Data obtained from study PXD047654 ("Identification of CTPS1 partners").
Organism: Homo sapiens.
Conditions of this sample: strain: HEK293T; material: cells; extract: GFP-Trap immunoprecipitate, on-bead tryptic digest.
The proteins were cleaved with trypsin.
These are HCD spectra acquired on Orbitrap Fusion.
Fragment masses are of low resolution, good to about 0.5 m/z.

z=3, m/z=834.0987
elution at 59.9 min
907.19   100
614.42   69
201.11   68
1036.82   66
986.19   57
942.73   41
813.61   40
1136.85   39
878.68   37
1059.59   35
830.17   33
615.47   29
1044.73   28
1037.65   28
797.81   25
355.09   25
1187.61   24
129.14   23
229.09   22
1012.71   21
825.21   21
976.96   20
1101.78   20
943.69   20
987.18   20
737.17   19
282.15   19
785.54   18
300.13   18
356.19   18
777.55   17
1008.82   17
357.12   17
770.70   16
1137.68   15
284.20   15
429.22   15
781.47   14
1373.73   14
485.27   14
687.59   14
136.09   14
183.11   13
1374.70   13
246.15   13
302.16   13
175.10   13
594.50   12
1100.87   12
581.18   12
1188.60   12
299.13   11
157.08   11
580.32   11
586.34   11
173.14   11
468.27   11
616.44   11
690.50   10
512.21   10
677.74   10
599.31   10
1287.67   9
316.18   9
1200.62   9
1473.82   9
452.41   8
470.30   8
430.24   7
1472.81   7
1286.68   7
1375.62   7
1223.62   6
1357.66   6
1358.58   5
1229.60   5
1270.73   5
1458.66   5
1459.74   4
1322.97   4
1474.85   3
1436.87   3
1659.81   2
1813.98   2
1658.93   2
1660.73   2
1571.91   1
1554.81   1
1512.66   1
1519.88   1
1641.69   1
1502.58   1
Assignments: y6 614.42, y11 1059.59, y12 +K 1187.61, y12++ 594.50, y13 +V 1286.68, y14 +S 1373.73, y14++ 687.59, y15 +V 1472.81, y15++ 737.17, y16 +V 1571.91, y17 +S 1658.93, y17++ 830.17, y18++ +P 878.68, y18+++ 586.34, y19++ +G 907.19, y20++ +A 942.73, y21++ +S 986.19, y22++ +T 1036.82, y24++ +AE 1136.85, b2 +EV 229.09, b3 +A 300.13, b4 +E 429.22, y1-H2O 129.14, y16-H2O++ 777.55, b3-H2O 282.15, b5-H2O 512.21, a2 201.11, y6 13C 615.47, y12 13C 1188.60, y14 13C 1374.70, y17 13C 1659.81
Top candidate: EVAETSAGPSVVSVKTDGGDPSGLLK
Certainty: secure
Mods: none
Molecular formula: C106H178N28O41
Calculated monoisotopic mass: 2499.2704 Da
Matched intensity: 54%
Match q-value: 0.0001
Source protein: 5-aminolevulinate synthase, non-specific, mitochondrial (ALAS1, P13196)
Protein positions: 143-168
Residues the ladder does not order: E1-V2, T16-D20, P21-K26